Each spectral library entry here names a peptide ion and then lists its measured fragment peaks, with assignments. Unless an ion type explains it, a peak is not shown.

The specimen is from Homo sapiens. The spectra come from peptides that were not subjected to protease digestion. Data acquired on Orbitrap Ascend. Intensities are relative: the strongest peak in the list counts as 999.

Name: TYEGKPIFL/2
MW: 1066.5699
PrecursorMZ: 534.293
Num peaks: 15
120.081 527 immonium F
132.102 43 y1
136.076 293 immonium Y
226.155 135 int. KP
237.123 999 a2
261.160 56 y2-H2O
265.119 96 b2
279.170 90 y2
358.212 40 int. PIF
489.308 199 y4
674.424 212 y6
785.460 174 y7-H2O
789.413 77 b7
803.466 442 y7
936.490 56 b8
Reliability: 0.98

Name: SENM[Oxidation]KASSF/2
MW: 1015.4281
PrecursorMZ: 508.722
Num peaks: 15
120.081 358 immonium F
166.086 262 y1
189.087 467 a2
217.082 340 b2
253.117 246 y2
400.685 135 y7++
461.219 120 int. NM[Oxidation]KA
539.283 161 y5
677.292 93 b6
686.312 162 y6
700.329 74 b7-CH4SO
736.364 185 y7-CH4SO
764.328 229 b7
783.339 205 y7-NH3
800.364 999 y7
Reliability: 0.99